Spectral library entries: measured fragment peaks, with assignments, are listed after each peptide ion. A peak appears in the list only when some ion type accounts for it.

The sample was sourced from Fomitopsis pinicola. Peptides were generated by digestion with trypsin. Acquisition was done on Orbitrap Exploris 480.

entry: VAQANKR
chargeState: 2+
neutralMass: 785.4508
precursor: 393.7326
Mz: [143.118, 171.113, 175.119, 200.103, 299.171, 300.168, 303.217, 308.679, 344.198, 417.257, 488.294, 599.328, 616.352, 670.364, 687.390]
RelativeIntensity: [817, 404, 349, 166, 52, 421, 56, 327, 703, 192, 877, 176, 1000, 140, 777]
assignment: ["a2+", "b2+", "y1+", "internal AQ", "b3+", "y5-NH3++", "y2+", "y5++", "y6++", "y3+", "y4+", "y5-NH3+", "y5+", "y6-NH3+", "y6+"]
Match confidence: confident, 99%

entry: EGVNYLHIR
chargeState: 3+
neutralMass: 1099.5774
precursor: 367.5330
Mz: [136.075, 169.059, 175.119, 213.136, 269.677, 288.203, 351.211, 425.261, 538.345, 815.456]
RelativeIntensity: [790, 302, 483, 308, 297, 331, 250, 1000, 619, 220]
assignment: ["Imm-Y", "b2-H2O+", "y1+", "y3++", "y4++", "y2+", "y5++", "y3+", "y4+", "y6+"]
Match confidence: confident, 99%

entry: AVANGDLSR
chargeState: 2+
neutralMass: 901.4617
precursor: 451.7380
Mz: [143.118, 158.092, 171.113, 175.119, 375.237, 547.284, 661.326, 715.334, 732.362]
RelativeIntensity: [1000, 132, 483, 738, 207, 323, 320, 106, 854]
assignment: ["a2+", "y1-NH3+", "b2+", "y1+", "y3+", "y5+", "y6+", "y7-NH3+", "y7+"]
Match confidence: confident, 99%

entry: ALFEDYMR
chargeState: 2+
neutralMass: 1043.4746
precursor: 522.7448
Mz: [120.081, 136.076, 157.133, 175.119, 185.129, 233.165, 261.160, 469.224, 584.250, 713.290, 860.361]
RelativeIntensity: [1000, 164, 722, 391, 252, 170, 62, 276, 271, 356, 608]
assignment: ["Imm-F", "Imm-Y", "a2+", "y1+", "b2+", "internal LF-CO", "internal LF", "y3+", "y4+", "y5+", "y6+"]
Match confidence: confident, 99%

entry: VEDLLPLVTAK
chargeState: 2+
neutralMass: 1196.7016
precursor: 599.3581
Mz: [129.102, 130.086, 147.113, 201.124, 229.118, 319.200, 344.146, 628.406, 741.492, 969.582]
RelativeIntensity: [1000, 246, 300, 597, 359, 257, 406, 618, 201, 232]
assignment: ["y1-H2O+", "y1-NH3+", "y1+", "a2+", "b2+", "y3+", "b3+", "y6+", "y7+", "y9+"]
Match confidence: confident, 99%